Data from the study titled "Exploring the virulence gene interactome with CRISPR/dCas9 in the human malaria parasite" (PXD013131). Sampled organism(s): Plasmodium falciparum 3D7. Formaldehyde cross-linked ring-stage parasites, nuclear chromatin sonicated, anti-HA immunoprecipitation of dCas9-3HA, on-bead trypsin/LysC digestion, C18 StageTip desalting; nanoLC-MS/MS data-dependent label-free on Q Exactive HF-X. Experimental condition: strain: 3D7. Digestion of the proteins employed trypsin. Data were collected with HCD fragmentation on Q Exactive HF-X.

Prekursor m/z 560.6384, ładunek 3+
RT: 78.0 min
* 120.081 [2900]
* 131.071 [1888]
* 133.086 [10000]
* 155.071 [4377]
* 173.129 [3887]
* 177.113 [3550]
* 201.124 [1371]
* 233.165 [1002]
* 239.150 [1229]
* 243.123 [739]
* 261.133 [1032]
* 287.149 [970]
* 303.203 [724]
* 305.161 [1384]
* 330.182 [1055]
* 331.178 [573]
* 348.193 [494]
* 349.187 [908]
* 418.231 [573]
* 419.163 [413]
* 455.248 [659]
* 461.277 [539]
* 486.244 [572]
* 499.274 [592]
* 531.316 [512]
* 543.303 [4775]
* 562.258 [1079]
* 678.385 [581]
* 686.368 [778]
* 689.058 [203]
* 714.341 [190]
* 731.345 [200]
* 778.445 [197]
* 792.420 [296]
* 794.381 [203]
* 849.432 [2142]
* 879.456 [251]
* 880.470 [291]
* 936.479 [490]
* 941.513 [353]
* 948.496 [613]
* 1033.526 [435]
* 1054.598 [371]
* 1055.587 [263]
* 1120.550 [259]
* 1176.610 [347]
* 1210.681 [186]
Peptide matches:
1. VTFIVSPGSNFIDGVK (0.99)
Mods: none; Formula: C78H122N18O23; Calculated mass: 1678.8930 Da; Mass error: +0.2 ppm; Explained intensity: 26%; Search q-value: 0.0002; Protein match: Glideosome-associated protein 50 (GAP50, Q8I2X3); Position in protein: 58-73; Protein's organism: Plasmodium falciparum; Observed mass: 1678.893 Da
Peak labels:
  173.129 a2
  120.081 imm(F)
  201.124 b2
  330.182 b3-H2O
  303.203 y3
  678.385 y6
  331.178 y6-NH3^2+
  418.231 y4
  461.277 b4
  531.316 y5
  348.193 b3
  936.479 y9
  1033.526 y10
  792.420 y7
  1120.550 y11
  879.456 y8